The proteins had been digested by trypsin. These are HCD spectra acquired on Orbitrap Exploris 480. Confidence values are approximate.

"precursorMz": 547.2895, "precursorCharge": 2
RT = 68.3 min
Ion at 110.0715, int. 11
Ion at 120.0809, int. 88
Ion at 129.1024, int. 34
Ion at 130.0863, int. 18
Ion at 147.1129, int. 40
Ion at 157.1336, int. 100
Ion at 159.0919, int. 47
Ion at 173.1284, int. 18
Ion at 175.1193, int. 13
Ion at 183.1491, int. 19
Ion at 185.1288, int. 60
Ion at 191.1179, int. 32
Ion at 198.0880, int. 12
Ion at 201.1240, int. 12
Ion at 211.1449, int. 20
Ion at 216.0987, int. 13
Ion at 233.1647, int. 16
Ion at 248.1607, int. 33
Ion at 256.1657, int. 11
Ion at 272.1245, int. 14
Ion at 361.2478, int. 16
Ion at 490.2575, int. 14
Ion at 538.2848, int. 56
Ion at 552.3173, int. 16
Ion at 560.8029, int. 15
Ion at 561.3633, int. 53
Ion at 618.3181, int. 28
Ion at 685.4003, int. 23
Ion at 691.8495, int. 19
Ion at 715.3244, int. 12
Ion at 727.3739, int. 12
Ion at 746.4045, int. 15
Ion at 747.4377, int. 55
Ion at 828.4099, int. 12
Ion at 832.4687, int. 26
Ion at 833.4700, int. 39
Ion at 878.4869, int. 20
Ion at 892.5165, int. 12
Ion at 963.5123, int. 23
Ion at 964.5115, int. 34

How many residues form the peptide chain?
Residues: 9.

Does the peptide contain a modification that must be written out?
No, none.

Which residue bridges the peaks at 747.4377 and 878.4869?
Peak-to-peak difference 131.0492; matches methionine (M), residue mass 131.0405.

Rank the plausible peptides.
  QSMWSLLTK (0.99)

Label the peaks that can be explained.
y1-H2O 129.1024 | y1-NH3 130.0863 | y1 147.1129 | imm W 159.0919 | b2-H2O 198.0880 | b2 216.0987 | y2 248.1607 | y3 361.2478 | precursor-H2O++ 538.2848 | y5 561.3633 | b6-H2O 715.3244 | y6 747.4377 | b7-H2O 828.4099 | y7 878.4869